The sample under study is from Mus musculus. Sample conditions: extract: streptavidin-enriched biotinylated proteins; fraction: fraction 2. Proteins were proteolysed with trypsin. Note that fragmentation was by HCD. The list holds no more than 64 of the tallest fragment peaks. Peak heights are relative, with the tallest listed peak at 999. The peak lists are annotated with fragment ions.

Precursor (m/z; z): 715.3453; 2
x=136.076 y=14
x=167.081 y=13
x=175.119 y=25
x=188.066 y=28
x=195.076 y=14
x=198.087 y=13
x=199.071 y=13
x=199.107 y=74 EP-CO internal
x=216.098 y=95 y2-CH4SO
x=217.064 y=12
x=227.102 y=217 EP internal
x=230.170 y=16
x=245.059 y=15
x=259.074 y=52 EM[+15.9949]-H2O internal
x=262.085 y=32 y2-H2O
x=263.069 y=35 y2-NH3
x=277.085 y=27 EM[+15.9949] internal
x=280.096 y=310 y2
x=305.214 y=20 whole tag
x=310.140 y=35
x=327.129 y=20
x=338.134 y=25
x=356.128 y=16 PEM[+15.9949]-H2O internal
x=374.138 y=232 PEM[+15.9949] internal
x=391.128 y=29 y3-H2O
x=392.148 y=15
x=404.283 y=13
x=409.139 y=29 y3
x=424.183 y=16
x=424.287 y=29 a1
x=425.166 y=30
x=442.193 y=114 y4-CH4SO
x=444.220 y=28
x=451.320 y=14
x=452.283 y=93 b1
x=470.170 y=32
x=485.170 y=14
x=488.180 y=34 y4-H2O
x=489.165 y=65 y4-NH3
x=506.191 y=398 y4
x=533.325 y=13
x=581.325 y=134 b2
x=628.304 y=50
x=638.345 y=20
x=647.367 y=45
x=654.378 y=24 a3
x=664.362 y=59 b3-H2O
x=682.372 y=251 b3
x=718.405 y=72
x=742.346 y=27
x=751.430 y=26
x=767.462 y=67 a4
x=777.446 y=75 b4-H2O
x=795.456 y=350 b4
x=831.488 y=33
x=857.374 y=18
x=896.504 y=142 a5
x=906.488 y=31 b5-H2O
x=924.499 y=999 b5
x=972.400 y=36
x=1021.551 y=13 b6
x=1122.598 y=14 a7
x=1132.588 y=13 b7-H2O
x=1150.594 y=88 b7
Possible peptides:
1. [+304.2071]-FETLEPEM[+15.9949]N	almost certain, 99%
PTMs: a TMTpro tag on the N-terminus and oxidation on M8
Calculated mass: 1428.6767 Da
Mass error: -0.5 ppm
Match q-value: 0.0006
Species: Mus musculus
Precursor neutral mass: 1428.676 Da
Cleavage: one end was not made by the enzyme
Order not shown by the fragments: M8-N9